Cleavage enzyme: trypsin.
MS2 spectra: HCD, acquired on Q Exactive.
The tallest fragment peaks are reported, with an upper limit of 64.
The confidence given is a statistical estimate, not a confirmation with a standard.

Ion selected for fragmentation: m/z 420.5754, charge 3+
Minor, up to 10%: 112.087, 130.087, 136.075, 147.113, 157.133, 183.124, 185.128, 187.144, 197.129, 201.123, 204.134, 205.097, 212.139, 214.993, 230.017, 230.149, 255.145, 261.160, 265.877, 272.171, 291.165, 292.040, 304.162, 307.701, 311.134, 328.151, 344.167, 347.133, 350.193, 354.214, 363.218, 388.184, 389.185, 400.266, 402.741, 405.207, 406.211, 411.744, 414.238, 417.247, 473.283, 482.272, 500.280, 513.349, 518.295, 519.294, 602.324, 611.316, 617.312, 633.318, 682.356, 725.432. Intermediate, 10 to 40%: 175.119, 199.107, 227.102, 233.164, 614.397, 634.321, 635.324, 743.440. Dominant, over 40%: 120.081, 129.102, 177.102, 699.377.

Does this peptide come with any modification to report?
No, nothing to report.

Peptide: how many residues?
Number of residues: 12.

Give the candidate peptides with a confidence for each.
FLATKPEGAVAR 0.99

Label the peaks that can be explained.
112.087 imm R-17 | 120.081 imm F | 175.119 y1 | 233.164 a2 | 261.160 b2 | 272.171 b5-18^2 | 350.193 y7^2 | 414.238 y8^2 | 473.283 y5 | 500.280 y10^2 | 602.324 y6 | 682.356 y7-17 | 699.377 y7